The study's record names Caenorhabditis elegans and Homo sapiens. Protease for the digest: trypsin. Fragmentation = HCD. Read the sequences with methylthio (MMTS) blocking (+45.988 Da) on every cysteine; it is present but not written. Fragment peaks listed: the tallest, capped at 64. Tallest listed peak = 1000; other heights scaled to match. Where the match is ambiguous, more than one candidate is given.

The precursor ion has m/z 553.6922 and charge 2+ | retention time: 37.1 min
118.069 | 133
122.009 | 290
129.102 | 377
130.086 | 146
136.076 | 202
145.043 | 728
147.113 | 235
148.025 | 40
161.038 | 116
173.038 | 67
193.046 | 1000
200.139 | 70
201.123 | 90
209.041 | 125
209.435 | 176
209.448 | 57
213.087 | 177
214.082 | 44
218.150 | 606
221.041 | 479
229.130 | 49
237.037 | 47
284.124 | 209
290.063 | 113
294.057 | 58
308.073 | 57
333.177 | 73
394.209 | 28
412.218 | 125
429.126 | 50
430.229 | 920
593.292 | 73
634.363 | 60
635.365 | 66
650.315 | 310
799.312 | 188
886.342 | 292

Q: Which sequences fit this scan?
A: CASCGYPDAK
Certainty: 0.99

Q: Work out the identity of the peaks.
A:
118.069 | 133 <?>
122.009 | 290 <a1>
129.102 | 377 <y1-H2O>
130.086 | 146 <y1-NH3>
136.076 | 202 <imm(Y)>
145.043 | 728 <?>
147.113 | 235 <y1>
148.025 | 40 <?>
161.038 | 116 <?>
173.038 | 67 <?>
193.046 | 1000 <a2>
200.139 | 70 <y2-H2O>
201.123 | 90 <y2-NH3>
209.041 | 125 <int(SC-CO)>
209.435 | 176 <?>
209.448 | 57 <?>
213.087 | 177 <int(PD)>
214.082 | 44 <?>
218.150 | 606 <y2>
221.041 | 479 <b2>
229.130 | 49 <?>
237.037 | 47 <int(SC)>
284.124 | 209 <int(PDA)>
290.063 | 113 <b3-H2O>
294.057 | 58 <int(SCG)>
308.073 | 57 <b3>
333.177 | 73 <y3>
394.209 | 28 <?>
412.218 | 125 <y4-H2O>
429.126 | 50 <?>
430.229 | 920 <y4>
593.292 | 73 <y5>
634.363 | 60 <?>
635.365 | 66 <?>
650.315 | 310 <y6>
799.312 | 188 <y7>
886.342 | 292 <y8>